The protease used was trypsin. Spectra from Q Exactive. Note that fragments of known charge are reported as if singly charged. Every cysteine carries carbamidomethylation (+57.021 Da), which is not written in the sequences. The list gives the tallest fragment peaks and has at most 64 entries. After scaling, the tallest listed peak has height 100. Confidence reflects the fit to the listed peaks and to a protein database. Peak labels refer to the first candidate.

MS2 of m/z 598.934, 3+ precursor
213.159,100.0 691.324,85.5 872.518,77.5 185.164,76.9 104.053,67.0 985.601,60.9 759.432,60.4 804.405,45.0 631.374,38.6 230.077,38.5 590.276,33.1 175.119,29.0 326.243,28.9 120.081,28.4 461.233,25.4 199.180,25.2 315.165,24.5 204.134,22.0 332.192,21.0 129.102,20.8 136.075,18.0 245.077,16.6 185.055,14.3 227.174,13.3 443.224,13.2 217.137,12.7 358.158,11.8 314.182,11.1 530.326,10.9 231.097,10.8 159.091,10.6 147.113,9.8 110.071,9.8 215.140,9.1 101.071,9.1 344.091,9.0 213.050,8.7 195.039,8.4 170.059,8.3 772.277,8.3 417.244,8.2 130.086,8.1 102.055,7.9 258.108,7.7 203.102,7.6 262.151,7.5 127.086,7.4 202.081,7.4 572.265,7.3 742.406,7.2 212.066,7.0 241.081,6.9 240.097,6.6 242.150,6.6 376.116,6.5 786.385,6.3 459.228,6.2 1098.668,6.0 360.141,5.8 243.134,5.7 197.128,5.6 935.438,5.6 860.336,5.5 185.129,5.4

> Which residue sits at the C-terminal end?
It is lysine (K).

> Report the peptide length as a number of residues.
It has 16 residues.

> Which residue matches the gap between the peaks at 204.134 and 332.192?
The step is 128.058; glutamine (Q) has residue mass 128.059 and matches it.

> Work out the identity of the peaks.
mz,ion
691.324,y6
104.053,imm. M
804.405,y7
230.077,b2
590.276,y5
461.233,y4
315.165,y3-NH3
204.134,y2
332.192,y3
129.102,y1-H2O
443.224,y4-H2O
358.158,internal DEL
314.182,y3-H2O
147.113,y1
101.071,imm. Q
344.091,b3-NH3
213.050,b2-NH3
772.277,b7-NH3
130.086,y1-NH3
102.055,imm. E
202.081,a2
572.265,y5-H2O
212.066,b2-H2O
376.116,internal MDE
459.228,y8-H2O++
360.141,internal TEE
935.438,y8
860.336,b8

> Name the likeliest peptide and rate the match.
DNMDELAAMLTEEQGK, probability 99%